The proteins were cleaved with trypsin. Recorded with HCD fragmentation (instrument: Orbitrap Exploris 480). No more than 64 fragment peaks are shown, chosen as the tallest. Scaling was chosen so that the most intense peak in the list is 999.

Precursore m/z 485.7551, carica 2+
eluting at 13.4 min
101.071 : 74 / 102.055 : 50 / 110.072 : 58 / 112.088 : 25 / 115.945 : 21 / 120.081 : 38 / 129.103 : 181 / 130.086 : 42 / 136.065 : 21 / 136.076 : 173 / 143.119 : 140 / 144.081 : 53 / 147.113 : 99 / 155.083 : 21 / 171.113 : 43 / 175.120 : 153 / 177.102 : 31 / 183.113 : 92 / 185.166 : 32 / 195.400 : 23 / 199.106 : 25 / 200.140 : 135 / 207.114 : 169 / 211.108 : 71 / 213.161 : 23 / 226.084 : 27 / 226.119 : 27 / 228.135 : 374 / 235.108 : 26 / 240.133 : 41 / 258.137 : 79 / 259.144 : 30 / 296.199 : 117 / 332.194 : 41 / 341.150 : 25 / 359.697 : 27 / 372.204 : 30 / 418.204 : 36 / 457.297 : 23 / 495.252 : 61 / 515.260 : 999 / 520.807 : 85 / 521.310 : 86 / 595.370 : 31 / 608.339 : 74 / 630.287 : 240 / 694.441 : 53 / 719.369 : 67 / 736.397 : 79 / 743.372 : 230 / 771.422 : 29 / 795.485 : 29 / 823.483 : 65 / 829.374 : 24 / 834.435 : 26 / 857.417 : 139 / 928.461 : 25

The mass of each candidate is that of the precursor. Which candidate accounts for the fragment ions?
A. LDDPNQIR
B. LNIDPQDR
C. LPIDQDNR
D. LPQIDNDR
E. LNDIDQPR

LNIDPQDR (B). The b and y ions that match come to 2 for A, 8 for B, 2 for C, 2 for D and 6 for E.

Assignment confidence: high, 99%
Labelled peaks: 515.260 (y(4)), 228.135 (b(2)), 630.287 (y(5)), 743.372 (y(6)), 175.120 (y(1)), 857.417 (y(7)), 200.140 (a(2)), 258.137 (y(4)++), 101.071 (imm. Q), 211.108 (b(2)-NH3), 418.204 (y(3)), 226.119 (PQ internal), 341.150 (DPQ internal), 112.088 (imm. R-NH3)